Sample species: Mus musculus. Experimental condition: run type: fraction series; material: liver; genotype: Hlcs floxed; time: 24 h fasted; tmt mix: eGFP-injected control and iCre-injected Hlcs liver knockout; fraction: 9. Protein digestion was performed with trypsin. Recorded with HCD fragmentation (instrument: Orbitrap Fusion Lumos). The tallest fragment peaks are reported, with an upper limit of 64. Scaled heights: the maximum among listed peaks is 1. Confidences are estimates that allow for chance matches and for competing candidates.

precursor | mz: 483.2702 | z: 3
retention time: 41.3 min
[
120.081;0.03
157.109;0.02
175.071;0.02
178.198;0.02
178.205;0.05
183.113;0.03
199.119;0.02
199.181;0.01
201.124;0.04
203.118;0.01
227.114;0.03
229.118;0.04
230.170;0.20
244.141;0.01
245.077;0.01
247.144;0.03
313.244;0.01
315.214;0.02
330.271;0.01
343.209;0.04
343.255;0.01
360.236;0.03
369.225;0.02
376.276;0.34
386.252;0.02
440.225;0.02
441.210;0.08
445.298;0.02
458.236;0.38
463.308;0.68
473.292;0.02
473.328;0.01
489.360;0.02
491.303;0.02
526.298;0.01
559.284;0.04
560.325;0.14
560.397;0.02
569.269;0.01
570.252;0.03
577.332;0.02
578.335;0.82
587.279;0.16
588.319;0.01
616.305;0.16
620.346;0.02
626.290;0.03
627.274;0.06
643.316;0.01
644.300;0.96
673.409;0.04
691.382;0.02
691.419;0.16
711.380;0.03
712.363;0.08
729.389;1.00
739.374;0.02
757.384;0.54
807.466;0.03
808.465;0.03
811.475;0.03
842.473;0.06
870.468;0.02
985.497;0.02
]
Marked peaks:
| m/z | ion |
|---|---|
| 376.276 | y1 +K(tmt) |
| 463.308 | y2 +S |
| 578.335 | y3 +D |
| 691.419 | y4 +L |
| 244.141 | b2 +RS |
| 343.209 | b3 +V |
| 458.236 | b4 +D |
| 587.279 | b5 +E |
| 644.300 | b6 +G |
| 757.384 | b7 +L |
| 870.468 | b8 +L |
| 985.497 | b9 +D |
| 445.298 | y2-H2O |
| 560.325 | y3-H2O |
| 673.409 | y4-H2O |
| 227.114 | b2-NH3 |
| 440.225 | b4-H2O |
| 441.210 | b4-NH3 |
| 569.269 | b5-H2O |
| 570.252 | b5-NH3 |
| 626.290 | b6-H2O |
| 627.274 | b6-NH3 |
| 739.374 | b7-H2O |
| 315.214 | a3 |
| 559.284 | a5 |
| 616.305 | a6 |
| 729.389 | a7 |
| 842.473 | a8 |
| 201.124 | internal LD-CO |
| 229.118 | internal LD |
| 245.077 | internal DE |
| 230.170 | whole tag |
Possible sequences:
1) RSVDEGLLDSK(tmt): 99%
Theoretical neutral mass: 1446.7881 Da; Bond coverage: 9 of 10; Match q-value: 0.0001; Taxon: Mus musculus; Precursor neutral mass: 1446.789 Da